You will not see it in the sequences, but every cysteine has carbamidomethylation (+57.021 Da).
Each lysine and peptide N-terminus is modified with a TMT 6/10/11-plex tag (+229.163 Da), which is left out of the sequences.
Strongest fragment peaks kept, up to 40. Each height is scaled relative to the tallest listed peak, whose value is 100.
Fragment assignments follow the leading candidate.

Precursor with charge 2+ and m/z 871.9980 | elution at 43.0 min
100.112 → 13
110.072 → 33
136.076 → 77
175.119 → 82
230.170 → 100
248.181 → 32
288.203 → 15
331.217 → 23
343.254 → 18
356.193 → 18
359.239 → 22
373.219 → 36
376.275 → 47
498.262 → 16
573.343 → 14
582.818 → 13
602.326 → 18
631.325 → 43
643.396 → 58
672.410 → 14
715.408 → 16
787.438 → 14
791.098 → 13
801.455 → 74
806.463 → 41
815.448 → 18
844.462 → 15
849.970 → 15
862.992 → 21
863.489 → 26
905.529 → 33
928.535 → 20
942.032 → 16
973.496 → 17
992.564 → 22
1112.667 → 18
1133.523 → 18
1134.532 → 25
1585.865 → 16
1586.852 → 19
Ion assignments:
y1: 175.12
cleaved tag: 230.17
b1: 331.22
y3-17: 356.19
y3: 373.22
b4: 631.33
b6: 815.45
p-18^2+: 862.99
p-17^2+: 863.49
b7: 928.54
y10: 1112.67
Proposed peptide: TNADLALIVTEPTR 80% / none of these 20%
Neutral mass: 1741.981 Da

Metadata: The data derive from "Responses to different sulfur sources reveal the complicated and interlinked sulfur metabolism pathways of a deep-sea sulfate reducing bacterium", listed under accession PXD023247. The biological material was derived from Oceanidesulfovibrio marinus. Conditions of this sample: run type: fraction series; strain: CS1; material: cells. Proteins were subjected to digestion with trypsin. Recorded with HCD fragmentation (instrument: Q Exactive Plus).